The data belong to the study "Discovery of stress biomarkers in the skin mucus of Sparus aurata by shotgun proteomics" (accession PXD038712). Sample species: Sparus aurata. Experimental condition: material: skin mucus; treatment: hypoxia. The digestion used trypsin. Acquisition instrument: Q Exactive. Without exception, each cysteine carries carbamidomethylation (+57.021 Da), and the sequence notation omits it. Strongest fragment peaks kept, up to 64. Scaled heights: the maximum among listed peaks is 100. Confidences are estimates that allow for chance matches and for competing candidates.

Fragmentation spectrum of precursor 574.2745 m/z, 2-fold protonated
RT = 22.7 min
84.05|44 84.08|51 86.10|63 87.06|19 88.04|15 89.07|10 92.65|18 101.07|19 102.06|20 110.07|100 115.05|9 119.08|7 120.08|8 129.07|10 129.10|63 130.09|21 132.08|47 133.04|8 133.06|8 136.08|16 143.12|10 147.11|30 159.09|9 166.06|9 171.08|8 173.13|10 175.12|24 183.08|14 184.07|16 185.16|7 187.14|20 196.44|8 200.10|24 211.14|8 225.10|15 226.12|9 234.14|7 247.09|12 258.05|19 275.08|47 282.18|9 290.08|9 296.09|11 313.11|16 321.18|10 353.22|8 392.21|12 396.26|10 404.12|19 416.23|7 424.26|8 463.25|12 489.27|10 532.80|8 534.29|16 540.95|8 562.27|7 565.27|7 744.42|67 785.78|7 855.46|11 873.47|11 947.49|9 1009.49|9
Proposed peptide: NCEPLAAASSK
ID confidence: confident, 99%
Modifications: only the fixed ones; Formula: C46H78N14O18S; Share of listed intensity explained: 51%; Protein's organism: Sparus aurata
Annotation: y1 at 147.11, y2 at 234.14, y3 at 321.18, y4 at 392.21, y5 at 463.25, y6 at 534.29, y8 at 744.42, y9 at 873.47, b2 at 275.08, b3 at 404.12, y1-H2O at 129.10, y1-NH3 at 130.09, y9-H2O at 855.46, b2-NH3 at 258.05, a1 at 87.06, a2 at 247.09, prec-H2O^2 at 565.27, int(PLA) at 282.18, int(PLAA) at 353.22, int(PLAAA) at 424.26, immonium E-H2O at 84.05, immonium K-NH3 at 84.08, immonium L/I at 86.10, immonium E at 102.06, immonium C(cam) at 133.04